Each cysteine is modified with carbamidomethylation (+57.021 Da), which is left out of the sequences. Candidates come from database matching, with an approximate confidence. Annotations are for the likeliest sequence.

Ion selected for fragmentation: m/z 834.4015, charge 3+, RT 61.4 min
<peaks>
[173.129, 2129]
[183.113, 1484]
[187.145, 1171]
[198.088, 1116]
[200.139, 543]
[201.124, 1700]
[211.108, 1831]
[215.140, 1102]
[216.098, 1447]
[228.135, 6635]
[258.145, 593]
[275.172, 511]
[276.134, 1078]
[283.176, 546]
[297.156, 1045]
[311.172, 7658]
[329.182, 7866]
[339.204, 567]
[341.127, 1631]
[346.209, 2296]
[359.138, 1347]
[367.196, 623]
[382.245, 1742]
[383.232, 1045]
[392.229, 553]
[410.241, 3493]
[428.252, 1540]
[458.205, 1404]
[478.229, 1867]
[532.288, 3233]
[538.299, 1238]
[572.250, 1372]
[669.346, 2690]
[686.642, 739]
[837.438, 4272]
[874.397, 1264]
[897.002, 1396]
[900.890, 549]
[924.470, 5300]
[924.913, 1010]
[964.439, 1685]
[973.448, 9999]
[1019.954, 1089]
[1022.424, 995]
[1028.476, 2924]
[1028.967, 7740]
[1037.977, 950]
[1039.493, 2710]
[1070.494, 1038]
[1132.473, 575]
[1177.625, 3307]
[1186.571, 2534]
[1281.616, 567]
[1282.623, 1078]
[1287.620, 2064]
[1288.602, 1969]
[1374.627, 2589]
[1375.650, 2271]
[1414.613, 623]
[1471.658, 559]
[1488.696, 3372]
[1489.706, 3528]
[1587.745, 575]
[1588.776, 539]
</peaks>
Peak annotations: 275.172: y2 | 346.209: y3 | 532.288: y4 | 669.346: y5 | 837.438: y7 | 924.470: y8 | 1039.493: y9 | 1186.571: y10 | 1287.620: y11 | 1488.696: y13 | 1587.745: y14 | 874.397: y15²⁺ | 924.913: y16²⁺ | 973.448: y17²⁺ | 228.135: b2 | 329.182: b3 | 428.252: b4 | 258.145: y2-NH3 | 1471.658: y13-NH3 | 964.439: y17-H2O²⁺ | 1028.476: y18-H2O²⁺ | 1028.967: y18-NH3²⁺ | 211.108: b2-NH3 | 311.172: b3-H2O | 410.241: b4-H2O | 538.299: b5-H2O | 200.139: a2 | 173.129: int TV-CO | 183.113: int TV-H2O | 198.088: int NT-H2O | 201.124: int TV | 216.098: int NT | 341.127: int PTC-H2O | 359.138: int PTC | 458.205: int PTCV | 572.250: int PTCVN | 1489.706: y13 M+1
Candidate peptides: {"LNTVQPTCVNSTFDSPAHWAQK": "99%"}
Calculated mass: 2500.1805 Da
Share of listed intensity explained: 77%
Bonds covered: 17 of 21
Protein: Epidermal growth factor receptor (EGFR, P00533)
Protein positions: 1139-1160

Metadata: Derived from Homo sapiens. Sample conditions: material: cells; extract: EGFR immunoprecipitate; method: AP-MS, Q Exactive. Fragmentation used: HCD.